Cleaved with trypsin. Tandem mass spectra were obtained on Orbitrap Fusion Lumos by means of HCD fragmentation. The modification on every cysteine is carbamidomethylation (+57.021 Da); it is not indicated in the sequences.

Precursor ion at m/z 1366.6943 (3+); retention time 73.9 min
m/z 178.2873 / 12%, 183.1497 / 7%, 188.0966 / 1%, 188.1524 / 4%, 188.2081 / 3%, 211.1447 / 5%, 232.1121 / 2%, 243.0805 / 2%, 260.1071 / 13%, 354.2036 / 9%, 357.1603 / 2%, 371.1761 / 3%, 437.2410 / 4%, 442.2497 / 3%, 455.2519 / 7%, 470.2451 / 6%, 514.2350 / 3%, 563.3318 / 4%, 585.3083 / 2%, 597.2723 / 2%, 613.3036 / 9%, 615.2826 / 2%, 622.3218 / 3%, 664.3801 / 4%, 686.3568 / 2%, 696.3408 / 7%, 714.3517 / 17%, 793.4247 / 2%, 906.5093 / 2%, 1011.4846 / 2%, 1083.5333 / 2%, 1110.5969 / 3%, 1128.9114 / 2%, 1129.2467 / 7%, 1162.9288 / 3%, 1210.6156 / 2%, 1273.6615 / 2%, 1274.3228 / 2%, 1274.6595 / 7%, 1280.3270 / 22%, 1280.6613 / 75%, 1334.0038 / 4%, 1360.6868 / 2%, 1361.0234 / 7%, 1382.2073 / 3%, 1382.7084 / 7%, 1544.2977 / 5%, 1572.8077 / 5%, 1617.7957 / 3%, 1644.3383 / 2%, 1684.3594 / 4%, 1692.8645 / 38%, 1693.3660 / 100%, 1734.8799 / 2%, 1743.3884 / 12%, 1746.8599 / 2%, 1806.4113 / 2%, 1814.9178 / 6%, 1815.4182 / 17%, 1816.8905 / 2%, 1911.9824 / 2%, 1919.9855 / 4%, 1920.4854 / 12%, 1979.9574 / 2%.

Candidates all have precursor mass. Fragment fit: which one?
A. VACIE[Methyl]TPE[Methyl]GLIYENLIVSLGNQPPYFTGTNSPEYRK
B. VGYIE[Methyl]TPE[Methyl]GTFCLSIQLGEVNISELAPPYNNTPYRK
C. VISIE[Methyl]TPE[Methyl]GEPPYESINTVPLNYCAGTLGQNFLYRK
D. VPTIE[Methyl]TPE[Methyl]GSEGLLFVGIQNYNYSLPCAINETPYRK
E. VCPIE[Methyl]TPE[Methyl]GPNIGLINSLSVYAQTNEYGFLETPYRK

E fits best.

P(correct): 0.90
Explained peaks: 232.1121 is a2; 260.1071 is b2; 354.2036 is internal PIE[Methyl]; 357.1603 is b3; 371.1761 is internal CPI; 442.2497 is a4; 455.2519 is internal PIE[Methyl]T; 470.2451 is b4; 514.2350 is internal CPIE[Methyl]; 563.3318 is y4; 585.3083 is a5; 613.3036 is b5; 622.3218 is internal PE[Methyl]GPNI; 664.3801 is y5; 686.3568 is a6; 696.3408 is b6-H2O; 714.3517 is b6; 793.4247 is y6; 906.5093 is y7; 1011.4846 is b9; 1083.5333 is y18(2+); 1110.5969 is y9; 1273.6615 is y10; 1280.3270 is y34(3+); 1280.6613 is y34(3+)+i; 1360.6868 is parent-H2O(3+); 1361.0234 is parent-NH3(3+); 1382.2073 is y24(2+); 1382.7084 is y24(2+)+i; 1544.2977 is y27(2+); 1572.8077 is y28(2+); 1617.7957 is y13; 1644.3383 is y29(2+); 1684.3594 is y30-NH3(2+); 1692.8645 is y30(2+); 1693.3660 is y30(2+)+i; 1734.8799 is y31-NH3(2+); 1743.3884 is y31(2+); 1806.4113 is y32-NH3(2+); 1814.9178 is y32(2+); 1815.4182 is y32(2+)+i; 1816.8905 is y15; 1919.9855 is y34(2+); 1920.4854 is y34(2+)+i; 1979.9574 is y16